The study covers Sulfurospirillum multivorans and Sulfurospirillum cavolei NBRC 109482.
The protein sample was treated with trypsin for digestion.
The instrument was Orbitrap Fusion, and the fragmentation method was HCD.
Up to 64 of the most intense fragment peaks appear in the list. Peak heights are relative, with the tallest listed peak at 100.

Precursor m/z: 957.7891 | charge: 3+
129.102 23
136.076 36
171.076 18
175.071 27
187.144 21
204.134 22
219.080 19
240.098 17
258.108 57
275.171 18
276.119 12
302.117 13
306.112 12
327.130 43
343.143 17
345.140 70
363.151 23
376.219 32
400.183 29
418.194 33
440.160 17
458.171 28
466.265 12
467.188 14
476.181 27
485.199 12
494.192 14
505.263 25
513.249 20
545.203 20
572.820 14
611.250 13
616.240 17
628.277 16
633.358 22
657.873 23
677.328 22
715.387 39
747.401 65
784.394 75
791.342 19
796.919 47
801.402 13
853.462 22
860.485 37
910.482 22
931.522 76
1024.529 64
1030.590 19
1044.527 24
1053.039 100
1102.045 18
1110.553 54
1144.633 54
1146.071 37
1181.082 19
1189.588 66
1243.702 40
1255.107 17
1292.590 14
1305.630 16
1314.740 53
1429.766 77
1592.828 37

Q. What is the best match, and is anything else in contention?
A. SSTSMSADGPMNLYN[Deamidated]AVNVAINKETAGK 99%

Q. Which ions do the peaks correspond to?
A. 129.102 y1-H2O, 136.076 Y immonium, 175.071 b2, 204.134 y2, 219.080 internal SM, 258.108 b3-H2O, 275.171 y3, 276.119 b3, 306.112 internal SMS, 343.143 internal PMN, 345.140 b4-H2O, 363.151 b4, 376.219 y4, 400.183 internal N[Deamidated]AVN, 466.265 y9++, 476.181 b5-H2O, 494.192 b5, 505.263 y5, 572.820 y11++, 633.358 y6, 657.873 y13++, 715.387 y14++, 747.401 y7, 796.919 y15++, 853.462 y16++, 860.485 y8, 910.482 y17++, 931.522 y9, 1024.529 y19++, 1030.590 y10, 1044.527 y20-NH3++, 1053.039 y20++, 1102.045 y21-NH3++, 1110.553 y21++, 1144.633 y11, 1146.071 y22++, 1181.082 y23-NH3++, 1189.588 y23++, 1243.702 y12, 1255.107 y24++, 1314.740 y13, 1429.766 y14, 1592.828 y15